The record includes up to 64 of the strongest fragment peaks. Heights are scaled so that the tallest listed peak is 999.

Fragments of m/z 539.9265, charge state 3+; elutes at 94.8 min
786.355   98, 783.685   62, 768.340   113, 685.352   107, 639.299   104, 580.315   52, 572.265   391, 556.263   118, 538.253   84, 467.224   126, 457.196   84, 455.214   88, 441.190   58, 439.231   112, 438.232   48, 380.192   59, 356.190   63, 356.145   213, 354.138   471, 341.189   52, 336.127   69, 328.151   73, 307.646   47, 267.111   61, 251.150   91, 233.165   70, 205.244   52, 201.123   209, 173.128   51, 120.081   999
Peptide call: TPEEVTEFLSEHIS
Assignment confidence: high
Could also be: none in contention
Mods: none; Formula: C71H108N16O27; Theoretical neutral mass: 1616.7570 Da; Precursor error: +0.4 ppm; Protein match: Thioredoxin-like protein YdbP (ydbP, P96611); Position in protein: 93-106; Taxon: Bacillus subtilis
Annotated peaks:
| m/z | ion |
|---|---|
| 120.08 | imm. F |
| 201.12 | y2-H2O |
| 251.15 | int. HI |
| 267.11 | int. EH |
| 328.15 | b3 |
| 356.15 | int. PEE |
| 356.19 | y3 |
| 380.19 | int. EHI |
| 455.21 | int. PEEV |
| 457.20 | b4 |
| 467.22 | y4-H2O |
| 538.25 | b5-H2O |
| 556.26 | b5 |
| 572.27 | y5 |
| 639.30 | b6-H2O |
| 685.35 | y6 |
| 768.34 | b7-H2O |
| 786.36 | b7 |

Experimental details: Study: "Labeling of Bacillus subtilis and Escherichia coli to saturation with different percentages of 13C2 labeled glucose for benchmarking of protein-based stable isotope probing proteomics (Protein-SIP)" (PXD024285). Species listed for the study: Escherichia coli and Bacillus subtilis subsp. subtilis 6051-HGW. Sample details: strain: ATCC 6051; material: cells; medium: Bacillus minimal medium with glucose; treatment: glucose-2-13C labeling; dose: 0% 13C2 glucose (natural abundance). Protease used: trypsin. Spectra were acquired by HCD fragmentation; the instrument was Q Exactive Plus.